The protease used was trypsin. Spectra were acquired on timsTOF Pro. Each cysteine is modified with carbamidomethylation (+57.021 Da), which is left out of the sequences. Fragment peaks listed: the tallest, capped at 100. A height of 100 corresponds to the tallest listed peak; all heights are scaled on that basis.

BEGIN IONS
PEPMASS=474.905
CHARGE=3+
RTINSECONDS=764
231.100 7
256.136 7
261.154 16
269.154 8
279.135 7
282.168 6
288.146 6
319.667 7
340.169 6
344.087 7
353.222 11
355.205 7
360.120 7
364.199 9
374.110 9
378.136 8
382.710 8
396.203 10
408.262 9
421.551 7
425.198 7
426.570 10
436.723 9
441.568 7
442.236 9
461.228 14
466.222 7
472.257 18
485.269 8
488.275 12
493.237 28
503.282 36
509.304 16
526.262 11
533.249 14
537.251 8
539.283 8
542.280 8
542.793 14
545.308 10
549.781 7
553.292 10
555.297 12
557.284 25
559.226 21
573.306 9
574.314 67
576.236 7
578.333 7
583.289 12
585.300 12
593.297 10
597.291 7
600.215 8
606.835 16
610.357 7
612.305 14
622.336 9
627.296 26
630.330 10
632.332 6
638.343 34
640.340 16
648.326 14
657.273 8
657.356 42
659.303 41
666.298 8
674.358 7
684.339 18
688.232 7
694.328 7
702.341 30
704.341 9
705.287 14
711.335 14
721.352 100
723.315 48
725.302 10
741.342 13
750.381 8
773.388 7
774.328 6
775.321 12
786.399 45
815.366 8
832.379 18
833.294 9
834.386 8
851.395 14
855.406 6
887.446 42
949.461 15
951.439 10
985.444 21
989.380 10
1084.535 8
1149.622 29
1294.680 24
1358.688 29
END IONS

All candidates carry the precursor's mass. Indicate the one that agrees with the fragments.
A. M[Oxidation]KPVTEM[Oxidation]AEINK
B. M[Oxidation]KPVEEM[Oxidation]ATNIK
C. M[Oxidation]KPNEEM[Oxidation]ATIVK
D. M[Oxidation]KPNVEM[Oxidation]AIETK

A (M[Oxidation]KPVTEM[Oxidation]AEINK).

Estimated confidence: very strong
Assigned peaks: y2 at 261.15 | y4 at 503.28 | y5 at 574.31 | y6 at 721.35 | y8 at 951.44 | y11++ at 638.34 | b4 at 472.26 | b5 at 573.31 | b6 at 702.34 | b7++ at 425.20 | y4-H2O at 485.27 | y5-NH3 at 557.28 | y6-CH4SO at 657.36 | y7-CH4SO at 786.40 | y7-H2O at 832.38 | y8-CH4SO at 887.45 | b4-CH4SO at 408.26 | b5-CH4SO at 509.30 | b5-H2O at 555.30 | b6-H2O at 684.34 | a5 at 545.31